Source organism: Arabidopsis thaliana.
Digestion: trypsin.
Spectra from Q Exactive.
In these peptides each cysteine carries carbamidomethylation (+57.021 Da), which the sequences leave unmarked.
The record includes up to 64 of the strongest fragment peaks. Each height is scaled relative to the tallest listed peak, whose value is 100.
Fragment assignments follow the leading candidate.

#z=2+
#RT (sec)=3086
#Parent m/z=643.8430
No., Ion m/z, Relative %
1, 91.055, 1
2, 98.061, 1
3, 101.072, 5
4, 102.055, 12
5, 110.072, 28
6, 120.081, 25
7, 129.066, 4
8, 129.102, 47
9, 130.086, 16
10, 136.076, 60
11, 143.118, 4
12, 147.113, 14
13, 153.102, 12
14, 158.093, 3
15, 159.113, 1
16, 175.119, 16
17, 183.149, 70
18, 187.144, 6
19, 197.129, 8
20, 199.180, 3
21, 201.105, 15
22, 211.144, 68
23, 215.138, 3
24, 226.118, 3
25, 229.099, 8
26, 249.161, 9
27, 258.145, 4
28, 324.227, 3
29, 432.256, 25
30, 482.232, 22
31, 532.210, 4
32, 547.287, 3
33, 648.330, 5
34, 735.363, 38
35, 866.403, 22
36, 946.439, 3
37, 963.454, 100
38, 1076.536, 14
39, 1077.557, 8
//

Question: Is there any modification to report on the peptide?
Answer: Nope.

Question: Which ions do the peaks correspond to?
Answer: 175.119 y1, 432.256 y4, 547.287 y5, 648.330 y6, 735.363 y7, 866.403 y8, 963.454 y9, 482.232 y9++, 1076.536 y10, 211.144 b2, 324.227 b3, 158.093 y1-NH3, 183.149 a2, 201.105 PM-CO internal, 229.099 PM internal, 258.145 VAS internal, 532.210 PMSTD internal

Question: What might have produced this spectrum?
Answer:
1) LPLPMSTDVASR | 99%

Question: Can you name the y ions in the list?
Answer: y1, y4, y5, y6, y7, y8, y9 and y10.

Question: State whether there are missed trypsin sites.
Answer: Missed sites: 0.

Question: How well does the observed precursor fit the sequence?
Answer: A theoretical m/z of 643.8423 puts the error at +1.1 ppm.

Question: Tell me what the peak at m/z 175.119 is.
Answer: For m/z 175.119, the assignment is y1: the last residue (R), charge 1+.